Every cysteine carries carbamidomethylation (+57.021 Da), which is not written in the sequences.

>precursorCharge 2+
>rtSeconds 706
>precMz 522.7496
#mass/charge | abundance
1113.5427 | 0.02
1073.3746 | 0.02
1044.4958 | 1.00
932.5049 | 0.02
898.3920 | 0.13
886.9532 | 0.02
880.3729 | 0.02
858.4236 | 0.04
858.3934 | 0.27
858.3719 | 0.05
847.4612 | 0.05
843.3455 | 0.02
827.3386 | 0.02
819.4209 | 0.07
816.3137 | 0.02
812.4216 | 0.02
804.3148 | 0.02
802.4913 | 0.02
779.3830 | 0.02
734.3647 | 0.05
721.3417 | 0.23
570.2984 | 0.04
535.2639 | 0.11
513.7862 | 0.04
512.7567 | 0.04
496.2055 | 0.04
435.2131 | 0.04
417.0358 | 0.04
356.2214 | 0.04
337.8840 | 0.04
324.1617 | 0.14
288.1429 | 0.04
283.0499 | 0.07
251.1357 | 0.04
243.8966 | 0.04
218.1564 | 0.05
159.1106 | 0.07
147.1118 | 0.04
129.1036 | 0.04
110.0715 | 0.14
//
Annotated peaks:
* 110.0715 = immonium H
* 129.1036 = y1-H2O+
* 147.1118 = y1+
* 159.1106 = a2+
* 324.1617 = b3+
* 535.2639 = y5+
* 721.3417 = y6+
* 827.3386 = b7+
* 858.3934 = y7+
* 880.3729 = b8-H2O+
* 898.3920 = b8+
* 1044.4958 = parent+
Best match: SVHWGEMAK
How sure: high
PTMs: none | Monoisotopic mass: 1043.4859 Da | Intensity explained: 70% | Cleavages seen: 5 of 8 | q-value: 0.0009 | Neutral mass: 1043.485 Da | Order not shown by the fragments: S1-V2, G5-M7

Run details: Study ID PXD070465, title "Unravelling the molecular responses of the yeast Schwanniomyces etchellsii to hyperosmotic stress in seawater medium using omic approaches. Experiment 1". Recorded for this sample: organism: Schwanniomyces etchellsii; strain: CECT 11406; material: yeast cells. Proteins were cut into peptides with trypsin. MS used: TripleTOF 6600+.